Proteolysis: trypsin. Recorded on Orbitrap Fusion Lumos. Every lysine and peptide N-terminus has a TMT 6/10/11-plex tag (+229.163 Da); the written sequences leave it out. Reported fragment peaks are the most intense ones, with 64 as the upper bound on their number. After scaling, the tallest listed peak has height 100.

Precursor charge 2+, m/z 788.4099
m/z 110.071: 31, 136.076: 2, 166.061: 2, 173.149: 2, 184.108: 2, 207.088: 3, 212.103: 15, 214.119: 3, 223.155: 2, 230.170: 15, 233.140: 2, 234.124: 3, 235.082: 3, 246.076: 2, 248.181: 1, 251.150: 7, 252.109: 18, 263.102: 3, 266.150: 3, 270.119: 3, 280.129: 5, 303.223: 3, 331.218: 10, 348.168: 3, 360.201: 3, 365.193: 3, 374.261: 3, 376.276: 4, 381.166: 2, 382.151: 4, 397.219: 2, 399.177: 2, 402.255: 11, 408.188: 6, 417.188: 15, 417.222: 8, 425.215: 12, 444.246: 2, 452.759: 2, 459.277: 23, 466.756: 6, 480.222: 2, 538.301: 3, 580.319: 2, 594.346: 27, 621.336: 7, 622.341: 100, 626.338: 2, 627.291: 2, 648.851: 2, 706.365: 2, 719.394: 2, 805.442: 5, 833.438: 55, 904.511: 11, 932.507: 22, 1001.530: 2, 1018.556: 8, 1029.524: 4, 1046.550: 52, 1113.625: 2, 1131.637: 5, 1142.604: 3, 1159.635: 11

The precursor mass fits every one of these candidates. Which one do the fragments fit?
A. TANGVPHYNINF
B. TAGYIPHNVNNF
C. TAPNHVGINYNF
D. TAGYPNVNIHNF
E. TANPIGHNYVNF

TAGYPNVNIHNF, candidate D. b and y ions with a match: 4 for A, 6 for B, 4 for C, 12 for D and 4 for E.

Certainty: 0.99
Annotation:
y2 +NF	280.13
y3 +H	417.19
b1 +T	331.22
b2 +A	402.26
b3 +G	459.28
b4 +Y	622.34
b5 +P	719.39
b6 +N	833.44
b7 +V	932.51
b8 +N	1046.55
b9 +I	1159.64
b10^2 +H	648.85
y2-17	263.10
y3-18	399.18
y5-17	627.29
b8-17	1029.52
b9-17	1142.60
a1	303.22
a2	374.26
a4	594.35
a6	805.44
a7	904.51
a8	1018.56
a9	1131.64
internal-PN-28	184.11
internal-PN	212.10
internal-NV	214.12
internal-IH-28	223.16
internal-IH	251.15
internal-HN	252.11
internal-NIH	365.19
internal-PNVN	425.22
internal-PNVNI	538.30
immonium H	110.07
immonium Y	136.08
cleaved tag	230.17